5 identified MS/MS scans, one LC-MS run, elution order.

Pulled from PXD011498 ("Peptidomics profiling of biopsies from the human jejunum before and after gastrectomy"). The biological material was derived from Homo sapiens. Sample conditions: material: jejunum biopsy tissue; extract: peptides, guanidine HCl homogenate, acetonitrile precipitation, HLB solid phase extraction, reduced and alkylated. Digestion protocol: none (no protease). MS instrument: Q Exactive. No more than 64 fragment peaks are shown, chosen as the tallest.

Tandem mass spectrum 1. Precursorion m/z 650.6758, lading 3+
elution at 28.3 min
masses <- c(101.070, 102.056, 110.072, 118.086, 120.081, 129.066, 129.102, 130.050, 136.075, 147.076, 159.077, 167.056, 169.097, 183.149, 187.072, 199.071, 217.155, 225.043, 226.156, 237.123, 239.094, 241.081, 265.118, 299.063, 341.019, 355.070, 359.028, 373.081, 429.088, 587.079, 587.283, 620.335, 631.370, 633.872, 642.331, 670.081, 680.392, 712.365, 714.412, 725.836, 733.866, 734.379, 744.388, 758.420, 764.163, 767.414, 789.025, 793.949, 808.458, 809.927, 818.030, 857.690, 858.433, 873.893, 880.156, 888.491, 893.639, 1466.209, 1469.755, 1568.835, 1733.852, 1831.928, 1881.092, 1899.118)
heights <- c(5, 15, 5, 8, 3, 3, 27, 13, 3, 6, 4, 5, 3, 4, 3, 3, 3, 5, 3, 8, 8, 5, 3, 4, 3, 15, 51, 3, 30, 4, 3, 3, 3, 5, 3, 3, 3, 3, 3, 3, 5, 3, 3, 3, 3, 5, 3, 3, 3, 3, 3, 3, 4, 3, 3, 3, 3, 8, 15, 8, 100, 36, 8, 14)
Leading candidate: TYTEHAKRKTVTAMDVV (probable)
Chemical formula: C84H140N24O27S | Mass error: +0.8 ppm | From protein: Histone H4 (H4C1, P62805)
Explained peaks:
102.056 → imm(E)
110.072 → imm(H)
118.086 → y1
136.075 → imm(Y)
217.155 → y2
237.123 → a2
265.118 → b2
734.379 → y7
744.388 → b13^2+
809.927 → b14^2+
858.433 → b15-H2O^2+
1733.852 → b15
1831.928 → y16-NH3

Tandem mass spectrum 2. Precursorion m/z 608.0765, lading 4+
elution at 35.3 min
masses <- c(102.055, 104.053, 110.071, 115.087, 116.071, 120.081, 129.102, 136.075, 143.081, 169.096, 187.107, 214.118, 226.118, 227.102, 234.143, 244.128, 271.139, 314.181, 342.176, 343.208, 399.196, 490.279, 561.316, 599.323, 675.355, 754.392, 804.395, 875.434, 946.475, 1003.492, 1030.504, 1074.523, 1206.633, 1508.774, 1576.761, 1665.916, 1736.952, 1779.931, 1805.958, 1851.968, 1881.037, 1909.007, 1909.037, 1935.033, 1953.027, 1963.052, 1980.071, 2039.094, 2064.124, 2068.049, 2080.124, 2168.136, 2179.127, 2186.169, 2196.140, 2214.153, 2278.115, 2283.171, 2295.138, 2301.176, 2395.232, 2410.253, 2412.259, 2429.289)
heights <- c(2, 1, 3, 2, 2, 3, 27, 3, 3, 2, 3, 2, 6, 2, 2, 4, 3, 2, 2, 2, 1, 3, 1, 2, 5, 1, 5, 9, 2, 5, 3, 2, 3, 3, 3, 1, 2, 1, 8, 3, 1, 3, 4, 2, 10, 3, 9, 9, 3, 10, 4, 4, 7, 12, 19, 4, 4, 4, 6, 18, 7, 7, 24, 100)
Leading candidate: KDFPQNAIRQRSLGPSLATDKS (probable)
Chemical formula: C104H173N33O34 | Mass error: -2.2 ppm | From protein: Thioredoxin-related transmembrane protein 1 (TMX1, Q9H3N1)
Explained peaks:
120.081 → imm(F)
226.118 → b2-H2O
227.102 → b2-NH3
234.143 → y2
244.128 → b2
599.323 → b16^3+
875.434 → y9
1881.037 → a17
1909.037 → b17
1963.052 → b18-NH3
1980.071 → b18
2039.094 → y19
2168.136 → y20-H2O
2179.127 → b20-NH3
2186.169 → y20
2196.140 → b20
2283.171 → y21-H2O
2301.176 → y21
2429.289 → p

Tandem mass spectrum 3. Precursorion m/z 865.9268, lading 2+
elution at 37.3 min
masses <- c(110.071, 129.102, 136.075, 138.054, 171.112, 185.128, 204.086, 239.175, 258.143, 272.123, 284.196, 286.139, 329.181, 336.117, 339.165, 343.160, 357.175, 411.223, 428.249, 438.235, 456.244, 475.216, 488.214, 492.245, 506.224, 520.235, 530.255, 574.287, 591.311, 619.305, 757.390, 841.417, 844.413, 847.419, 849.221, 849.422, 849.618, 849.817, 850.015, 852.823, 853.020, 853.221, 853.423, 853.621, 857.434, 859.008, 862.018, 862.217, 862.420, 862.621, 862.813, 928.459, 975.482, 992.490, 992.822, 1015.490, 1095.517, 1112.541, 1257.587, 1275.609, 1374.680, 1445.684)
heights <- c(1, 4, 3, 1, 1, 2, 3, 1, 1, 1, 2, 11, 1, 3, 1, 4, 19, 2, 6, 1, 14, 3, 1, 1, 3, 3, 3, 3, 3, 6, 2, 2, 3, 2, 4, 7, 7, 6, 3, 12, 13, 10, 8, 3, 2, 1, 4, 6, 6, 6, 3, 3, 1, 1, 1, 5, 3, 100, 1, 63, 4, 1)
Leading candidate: GDIAVYPSGNARPTGGAGA (probable)
Chemical formula: C73H115N23O26 | Mass error: +0.4 ppm | From protein: Hydroxymethylglutaryl-CoA synthase, mitochondrial (HMGCS2, P54868)
Explained peaks:
136.075 → imm(Y)
171.112 → internal-AV
185.128 → internal-IA
258.143 → a3
284.196 → internal-IAV
286.139 → b3
329.181 → a4
339.165 → b4-H2O
357.175 → b4
428.249 → a5
438.235 → b5-H2O
456.244 → b5
530.255 → y7
591.311 → a6
619.305 → b6
757.390 → y9
853.423 → y10-H2O
928.459 → y11
1015.490 → y12
1095.517 → y13-NH3
1112.541 → y13
1257.587 → y14-H2O
1275.609 → y14
1374.680 → y15

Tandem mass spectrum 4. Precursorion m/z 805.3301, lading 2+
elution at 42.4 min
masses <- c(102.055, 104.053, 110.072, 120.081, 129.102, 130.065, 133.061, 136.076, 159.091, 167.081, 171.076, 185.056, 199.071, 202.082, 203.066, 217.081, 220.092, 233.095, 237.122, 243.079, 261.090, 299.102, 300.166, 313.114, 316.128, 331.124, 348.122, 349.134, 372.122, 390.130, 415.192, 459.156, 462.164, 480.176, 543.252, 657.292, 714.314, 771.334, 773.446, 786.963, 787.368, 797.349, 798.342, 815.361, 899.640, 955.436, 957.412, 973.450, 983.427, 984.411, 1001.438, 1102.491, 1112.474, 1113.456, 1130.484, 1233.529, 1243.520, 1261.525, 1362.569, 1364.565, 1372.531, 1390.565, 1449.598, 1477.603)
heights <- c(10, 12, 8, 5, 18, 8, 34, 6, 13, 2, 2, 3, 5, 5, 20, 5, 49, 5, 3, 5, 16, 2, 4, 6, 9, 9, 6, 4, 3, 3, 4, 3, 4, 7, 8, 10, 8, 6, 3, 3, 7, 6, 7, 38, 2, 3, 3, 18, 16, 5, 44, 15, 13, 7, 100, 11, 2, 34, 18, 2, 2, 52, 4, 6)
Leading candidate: (ac)-TRDQNGTWEMESN (secure)
Chemical formula: C64H96N20O27S | Mass error: -1.1 ppm | From protein: Retinol-binding protein 2 (RBP2, P50120)
Explained peaks:
102.055 → imm(E)
104.053 → imm(M)
133.061 → y1
159.091 → imm(W)
199.071 → internal-ES-H2O
202.082 → y2-H2O
203.066 → y2-NH3
217.081 → internal-ES
220.092 → y2
233.095 → internal-EM-CO
243.079 → internal-EM-H2O
261.090 → internal-EM
300.166 → b2
316.128 → internal-WE
331.124 → y3-H2O
348.122 → internal-MES
349.134 → y3
372.122 → internal-EME-H2O
390.130 → internal-EME
415.192 → b3
462.164 → y4-H2O
480.176 → y4
543.252 → b4
657.292 → b5
714.314 → b6
787.368 → a7
797.349 → b7-H2O
798.342 → b7-NH3
815.361 → b7
973.450 → a8
983.427 → b8-H2O
984.411 → b8-NH3
1001.438 → b8
1102.491 → a9
1112.474 → b9-H2O
1113.456 → b9-NH3
1130.484 → b9
1233.529 → a10
1243.520 → b10-H2O
1261.525 → b10
1362.569 → a11
1390.565 → b11
1449.598 → a12
1477.603 → b12

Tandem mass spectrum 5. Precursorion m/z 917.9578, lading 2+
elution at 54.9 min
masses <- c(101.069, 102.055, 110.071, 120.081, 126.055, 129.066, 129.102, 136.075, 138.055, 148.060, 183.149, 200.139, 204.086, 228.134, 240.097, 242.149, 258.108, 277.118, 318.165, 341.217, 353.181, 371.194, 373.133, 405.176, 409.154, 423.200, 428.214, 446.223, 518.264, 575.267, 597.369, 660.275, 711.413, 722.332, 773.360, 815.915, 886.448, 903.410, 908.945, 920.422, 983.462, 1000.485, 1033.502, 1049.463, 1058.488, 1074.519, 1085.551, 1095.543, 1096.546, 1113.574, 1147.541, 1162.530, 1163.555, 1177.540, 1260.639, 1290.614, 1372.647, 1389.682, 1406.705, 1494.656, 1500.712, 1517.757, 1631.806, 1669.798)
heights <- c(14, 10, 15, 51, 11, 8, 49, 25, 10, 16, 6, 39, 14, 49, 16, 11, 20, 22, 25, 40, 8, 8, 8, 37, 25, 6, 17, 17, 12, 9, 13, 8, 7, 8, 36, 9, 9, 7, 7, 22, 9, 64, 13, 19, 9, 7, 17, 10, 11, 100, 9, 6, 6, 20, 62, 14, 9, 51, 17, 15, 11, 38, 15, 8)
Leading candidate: NLIKQNC(cam)ELFEQLGE (secure)
Chemical formula: C79H127N21O27S | Mass error: +4.3 ppm | From protein: Albumin (ALB, P02768)
Explained peaks:
102.055 → imm(E)
120.081 → imm(F)
148.060 → y1
200.139 → a2
228.134 → b2
240.097 → internal-EQ-H2O
242.149 → internal-QL
258.108 → internal-EQ
277.118 → internal-FE
318.165 → y3
341.217 → b3
353.181 → internal-EQL-H2O
371.194 → internal-EQL
405.176 → internal-FEQ
428.214 → y4-H2O
446.223 → y4
518.264 → internal-LFEQ
575.267 → y5
597.369 → b5
711.413 → b6
722.332 → y6
815.915 → b13^2+
908.945 → p-H2O^2+
983.462 → b8-NH3
1000.485 → b8
1096.546 → b9-NH3
1113.574 → b9
1260.639 → b10
1372.647 → b11-NH3
1389.682 → b11
1500.712 → b12-NH3